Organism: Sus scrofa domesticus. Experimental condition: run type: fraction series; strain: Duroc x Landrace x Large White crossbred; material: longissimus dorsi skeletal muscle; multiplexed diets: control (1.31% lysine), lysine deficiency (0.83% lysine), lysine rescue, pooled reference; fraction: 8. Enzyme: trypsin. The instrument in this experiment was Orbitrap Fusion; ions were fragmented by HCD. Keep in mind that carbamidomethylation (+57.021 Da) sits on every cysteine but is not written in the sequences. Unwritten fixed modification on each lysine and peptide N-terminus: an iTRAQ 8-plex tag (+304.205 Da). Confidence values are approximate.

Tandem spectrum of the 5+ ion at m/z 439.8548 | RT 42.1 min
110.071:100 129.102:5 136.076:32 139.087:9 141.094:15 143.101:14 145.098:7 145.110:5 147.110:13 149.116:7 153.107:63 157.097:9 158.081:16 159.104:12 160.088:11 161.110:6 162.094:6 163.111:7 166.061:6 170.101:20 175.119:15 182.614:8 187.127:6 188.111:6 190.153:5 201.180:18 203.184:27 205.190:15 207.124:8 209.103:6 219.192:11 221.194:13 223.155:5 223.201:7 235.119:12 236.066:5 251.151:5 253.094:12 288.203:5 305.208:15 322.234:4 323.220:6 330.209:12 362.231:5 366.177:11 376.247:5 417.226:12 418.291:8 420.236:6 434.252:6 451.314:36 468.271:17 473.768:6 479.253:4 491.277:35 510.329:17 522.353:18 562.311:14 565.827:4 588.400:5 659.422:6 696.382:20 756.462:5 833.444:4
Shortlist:
1. YLDHLLAHTAPHAK | 0.99
Theoretical neutral mass: 2194.2472 Da
Precursor error: -4.4 ppm
Explained intensity: 34%
Observed mass: 2194.238 Da
Order not fixed by the main ion series: L2-D3, L6-A7, H8-A10
Peaks accounted for:
110.071 100 imm(H)
129.102 5 none
136.076 32 imm(Y)
139.087 9 none
141.094 15 none
143.101 14 none
145.098 7 none
145.110 5 none
147.110 13 none
149.116 7 none
153.107 63 none
157.097 9 none
158.081 16 none
159.104 12 none
160.088 11 none
161.110 6 none
162.094 6 none
163.111 7 none
166.061 6 none
170.101 20 none
175.119 15 none
182.614 8 none
187.127 6 none
188.111 6 none
190.153 5 none
201.180 18 none
203.184 27 none
205.190 15 none
207.124 8 none
209.103 6 none
219.192 11 none
221.194 13 none
223.155 5 none
223.201 7 none
235.119 12 none
236.066 5 none
251.151 5 none
253.094 12 none
288.203 5 none
305.208 15 none
322.234 4 none
323.220 6 none
330.209 12 y3 2+
362.231 5 none
366.177 11 int(LDH)
376.247 5 none
417.226 12 b4 2+
418.291 8 none
420.236 6 none
434.252 6 none
451.314 36 y1
468.271 17 b1
473.768 6 b5 2+
479.253 4 none
491.277 35 none
510.329 17 none
522.353 18 y2
562.311 14 none
565.827 4 b7 2+
588.400 5 none
659.422 6 y3
696.382 20 b3
756.462 5 y4
833.444 4 b4